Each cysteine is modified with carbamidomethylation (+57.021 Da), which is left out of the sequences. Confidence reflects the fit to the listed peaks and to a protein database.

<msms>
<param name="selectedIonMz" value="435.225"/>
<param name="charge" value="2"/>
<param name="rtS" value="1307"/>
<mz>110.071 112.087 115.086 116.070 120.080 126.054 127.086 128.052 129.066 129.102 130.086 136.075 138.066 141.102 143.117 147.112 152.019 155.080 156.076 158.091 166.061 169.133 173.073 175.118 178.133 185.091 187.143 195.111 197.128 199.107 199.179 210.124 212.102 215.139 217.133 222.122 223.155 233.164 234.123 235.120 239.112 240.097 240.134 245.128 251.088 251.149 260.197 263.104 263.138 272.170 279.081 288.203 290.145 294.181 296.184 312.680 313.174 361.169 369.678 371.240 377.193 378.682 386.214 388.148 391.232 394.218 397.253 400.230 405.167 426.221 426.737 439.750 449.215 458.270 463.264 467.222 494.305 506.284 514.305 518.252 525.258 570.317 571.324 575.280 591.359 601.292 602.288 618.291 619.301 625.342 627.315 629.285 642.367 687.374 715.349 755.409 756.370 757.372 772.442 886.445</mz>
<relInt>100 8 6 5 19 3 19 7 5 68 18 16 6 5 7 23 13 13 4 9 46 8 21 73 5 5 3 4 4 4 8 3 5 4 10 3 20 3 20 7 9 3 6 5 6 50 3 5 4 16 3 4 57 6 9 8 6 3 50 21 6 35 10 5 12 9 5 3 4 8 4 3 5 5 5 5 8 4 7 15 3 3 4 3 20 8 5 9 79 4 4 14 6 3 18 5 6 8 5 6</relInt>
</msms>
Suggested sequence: IHTLDDR
Estimated confidence: 0.99
Calculated mass: 868.4403 Da
Explained intensity: 43%
Source protein: Serrate RNA effector molecule homolog (SRRT, Q9BXP5)
Peak identities: 110.071 is Imm-H | 112.087 is Imm-R-NH3 | 158.091 is y1-NH3 | 175.118 is y1 | 187.143 is internal TL-CO | 197.128 is internal TL-H2O | 215.139 is internal TL | 223.155 is a2 | 239.112 is internal HT | 251.149 is b2 | 290.145 is y2 | 369.678 is y6-H2O++ | 378.682 is y6++ | 388.148 is y3-NH3 | 405.167 is y3 | 426.221 is parent-H2O++ | 467.222 is internal HTLD | 518.252 is y4 | 601.292 is y5-H2O | 619.301 is y5

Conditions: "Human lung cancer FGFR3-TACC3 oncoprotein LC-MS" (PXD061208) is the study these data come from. Species sampled: Homo sapiens. Conditions of this sample: strain: A549; material: cell lysate immunoprecipitate; genotype: FGFR3 overexpression; extract: anti-FLAG immunoprecipitation. The sample was digested using trypsin. Instrument used: Orbitrap Exploris 480. Fragmentation used: HCD.